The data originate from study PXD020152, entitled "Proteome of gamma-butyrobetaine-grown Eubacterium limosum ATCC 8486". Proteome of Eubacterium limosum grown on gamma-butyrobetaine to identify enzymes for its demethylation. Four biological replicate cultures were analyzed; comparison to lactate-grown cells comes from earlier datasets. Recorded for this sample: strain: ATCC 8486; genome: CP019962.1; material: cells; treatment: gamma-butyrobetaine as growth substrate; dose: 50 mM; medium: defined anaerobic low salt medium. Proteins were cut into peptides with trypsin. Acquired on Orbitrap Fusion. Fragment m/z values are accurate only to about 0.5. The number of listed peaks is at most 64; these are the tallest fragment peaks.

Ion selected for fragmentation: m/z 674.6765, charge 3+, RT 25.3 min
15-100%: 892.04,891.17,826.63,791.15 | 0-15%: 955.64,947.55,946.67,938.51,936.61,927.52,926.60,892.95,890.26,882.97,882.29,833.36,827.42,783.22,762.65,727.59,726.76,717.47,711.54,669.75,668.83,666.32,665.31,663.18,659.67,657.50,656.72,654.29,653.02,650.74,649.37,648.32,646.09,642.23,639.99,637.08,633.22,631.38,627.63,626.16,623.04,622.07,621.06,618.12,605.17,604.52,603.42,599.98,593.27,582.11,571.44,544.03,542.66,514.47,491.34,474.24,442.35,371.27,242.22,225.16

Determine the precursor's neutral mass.
With 1.00728 as the proton mass, (m/z − 1.00728) × 3 = 2021.008 Da.

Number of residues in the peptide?
Peptide length = 20 residues.

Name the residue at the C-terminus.
K, that is, lysine.

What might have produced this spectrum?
{"IQEAGAVLVGGHSVDDTEPK": "99%"}

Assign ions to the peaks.
225.16: b2-NH3 | 242.22: b2 | 371.27: b3 | 442.35: b4 | 474.24: y4 | 631.38: y19-H2O 3+ or y19-NH3 3+ | 791.15: y16 2+ | 826.63: y17 2+ | 891.17: y18 2+

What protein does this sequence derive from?
Selenide, water dikinase (selD, A0ABT5UQ96), residues 128 to 147.

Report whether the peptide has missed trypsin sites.
Missed sites: 0.

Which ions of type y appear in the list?
y4, y16, y17 and y18.